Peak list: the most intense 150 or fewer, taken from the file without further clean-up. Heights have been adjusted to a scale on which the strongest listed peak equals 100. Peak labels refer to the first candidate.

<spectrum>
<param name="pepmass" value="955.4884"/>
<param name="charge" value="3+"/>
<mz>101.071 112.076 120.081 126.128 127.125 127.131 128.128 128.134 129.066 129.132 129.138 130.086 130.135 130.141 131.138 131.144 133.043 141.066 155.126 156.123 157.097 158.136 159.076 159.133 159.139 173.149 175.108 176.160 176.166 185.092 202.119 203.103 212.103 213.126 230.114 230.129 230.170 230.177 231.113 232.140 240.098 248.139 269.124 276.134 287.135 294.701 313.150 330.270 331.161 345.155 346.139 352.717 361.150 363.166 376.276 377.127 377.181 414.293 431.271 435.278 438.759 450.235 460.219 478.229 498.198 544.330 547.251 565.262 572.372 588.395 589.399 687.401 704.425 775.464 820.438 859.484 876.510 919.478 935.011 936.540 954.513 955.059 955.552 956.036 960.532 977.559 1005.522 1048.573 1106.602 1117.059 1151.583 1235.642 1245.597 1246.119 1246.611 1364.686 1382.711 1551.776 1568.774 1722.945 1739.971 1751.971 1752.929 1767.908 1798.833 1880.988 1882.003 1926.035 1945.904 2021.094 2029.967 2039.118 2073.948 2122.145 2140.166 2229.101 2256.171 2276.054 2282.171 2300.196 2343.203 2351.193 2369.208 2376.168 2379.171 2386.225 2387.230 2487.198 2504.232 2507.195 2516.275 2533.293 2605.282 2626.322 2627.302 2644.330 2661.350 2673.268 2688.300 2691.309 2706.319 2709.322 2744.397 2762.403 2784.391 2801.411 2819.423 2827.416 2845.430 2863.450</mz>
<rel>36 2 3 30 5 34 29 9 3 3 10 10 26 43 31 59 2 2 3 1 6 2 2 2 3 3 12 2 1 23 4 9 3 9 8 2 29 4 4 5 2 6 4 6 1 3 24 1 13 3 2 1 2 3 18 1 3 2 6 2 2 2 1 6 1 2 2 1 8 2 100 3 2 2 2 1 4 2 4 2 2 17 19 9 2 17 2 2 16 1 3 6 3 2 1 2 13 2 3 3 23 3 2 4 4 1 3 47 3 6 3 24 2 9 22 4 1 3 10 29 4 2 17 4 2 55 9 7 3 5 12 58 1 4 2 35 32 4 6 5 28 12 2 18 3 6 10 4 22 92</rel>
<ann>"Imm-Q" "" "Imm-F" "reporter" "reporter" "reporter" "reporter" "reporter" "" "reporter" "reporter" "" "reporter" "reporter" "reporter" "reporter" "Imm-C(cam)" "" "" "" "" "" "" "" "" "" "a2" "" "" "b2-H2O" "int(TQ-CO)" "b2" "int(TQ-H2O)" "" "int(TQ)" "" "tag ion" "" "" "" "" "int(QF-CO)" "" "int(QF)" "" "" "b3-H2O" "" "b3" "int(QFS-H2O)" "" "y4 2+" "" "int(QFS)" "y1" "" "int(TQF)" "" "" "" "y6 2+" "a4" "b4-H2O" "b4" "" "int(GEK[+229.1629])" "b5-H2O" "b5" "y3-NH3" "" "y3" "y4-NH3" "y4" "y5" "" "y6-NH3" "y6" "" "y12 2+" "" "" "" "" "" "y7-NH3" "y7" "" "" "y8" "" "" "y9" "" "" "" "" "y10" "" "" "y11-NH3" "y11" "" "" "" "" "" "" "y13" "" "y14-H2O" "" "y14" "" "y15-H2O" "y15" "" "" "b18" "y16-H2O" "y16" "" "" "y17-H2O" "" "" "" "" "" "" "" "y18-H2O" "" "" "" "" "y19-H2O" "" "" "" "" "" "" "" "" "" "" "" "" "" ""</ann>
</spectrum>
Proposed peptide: TTQFSC[+57.0215]TLGEK[+229.1629]FEETTADGRK[+229.1629] (confidence 99%)
Modifications: carbamidomethylation on C6, a TMT 6/10/11-plex tag on K11 and a TMT 6/10/11-plex tag on K21
Elemental formula: C117[13C]8H200N30[15N]2O42S
Calculated mass: 2863.4428 Da
Mass error: +0.2 ppm
Explained intensity: 61%
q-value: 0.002
Protein's organism: Homo sapiens
Neutral mass: 2863.443 Da
Residues the ladder does not order: G19-R20

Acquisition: The sample was sourced from Homo sapiens. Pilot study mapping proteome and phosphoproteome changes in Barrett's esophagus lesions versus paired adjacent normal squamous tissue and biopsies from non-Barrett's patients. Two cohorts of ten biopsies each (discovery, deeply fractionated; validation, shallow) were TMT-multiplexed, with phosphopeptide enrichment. Sample details: material: esophageal biopsy; multiplexed: Barrett's esophagus, paired adjacent normal and non-Barrett's control biopsies. The digestion used trypsin. Run on Q Exactive HF-X. Peaks come from MaxQuant's processed lists, in which most multiply charged fragments are given as 1+.